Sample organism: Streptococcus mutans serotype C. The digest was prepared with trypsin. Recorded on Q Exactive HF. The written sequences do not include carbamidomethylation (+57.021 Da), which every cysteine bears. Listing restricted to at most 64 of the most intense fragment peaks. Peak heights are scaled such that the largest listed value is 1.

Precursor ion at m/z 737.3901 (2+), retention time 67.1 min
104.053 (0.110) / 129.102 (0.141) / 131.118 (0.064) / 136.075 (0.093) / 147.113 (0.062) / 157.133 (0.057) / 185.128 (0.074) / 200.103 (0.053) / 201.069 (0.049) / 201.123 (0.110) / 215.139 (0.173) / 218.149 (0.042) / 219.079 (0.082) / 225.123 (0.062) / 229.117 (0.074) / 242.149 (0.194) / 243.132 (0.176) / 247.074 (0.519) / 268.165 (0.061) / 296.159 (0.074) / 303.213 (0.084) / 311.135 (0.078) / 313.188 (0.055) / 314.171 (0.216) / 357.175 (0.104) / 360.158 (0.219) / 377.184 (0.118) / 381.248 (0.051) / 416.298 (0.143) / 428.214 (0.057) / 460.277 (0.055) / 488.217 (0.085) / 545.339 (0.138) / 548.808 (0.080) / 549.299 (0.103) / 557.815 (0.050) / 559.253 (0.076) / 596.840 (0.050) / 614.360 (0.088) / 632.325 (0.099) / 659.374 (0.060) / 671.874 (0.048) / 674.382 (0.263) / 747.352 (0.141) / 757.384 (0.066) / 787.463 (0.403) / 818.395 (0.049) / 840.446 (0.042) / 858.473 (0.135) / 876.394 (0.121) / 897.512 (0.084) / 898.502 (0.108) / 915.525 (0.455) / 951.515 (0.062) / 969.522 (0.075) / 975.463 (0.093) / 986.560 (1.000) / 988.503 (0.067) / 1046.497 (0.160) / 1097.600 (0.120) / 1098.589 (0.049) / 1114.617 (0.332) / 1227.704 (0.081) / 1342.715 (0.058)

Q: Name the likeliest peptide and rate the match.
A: MDLQAQLEELRK, 0.99

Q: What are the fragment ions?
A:
immonium M	104.053
y1-H2O	129.102
y1	147.113
int. QA	200.103
int. DL-CO	201.123
int. LE-CO	215.139
a2	219.079
int. LE-H2O	225.123
int. DL	229.117
int. LQ	242.149
int. LE	243.132
b2	247.074
y2	303.213
int. LQA	313.188
int. DLQ	357.175
b3	360.158
y3	416.298
int. DLQA	428.214
b4	488.217
y4	545.339
y9-H2O²⁺	548.808
y9-NH3²⁺	549.299
y9²⁺	557.815
b5	559.253
y10²⁺	614.360
y11²⁺	671.874
y5	674.382
y6	787.463
y7-H2O	897.512
y7-NH3	898.502
y7	915.525
y8	986.560
y9-NH3	1097.600
y9	1114.617
y10	1227.704

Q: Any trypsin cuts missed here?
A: Cleavage did not occur after R11; the total is 1.

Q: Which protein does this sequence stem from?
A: Phenylalanine--tRNA ligase alpha subunit (pheS, Q8CWX1), residues 1 to 12.

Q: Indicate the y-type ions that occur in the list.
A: y1, y2, y3, y4, y5, y6, y7, y8, y9, y10 and y11.

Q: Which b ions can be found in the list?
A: b2, b3, b4 and b5.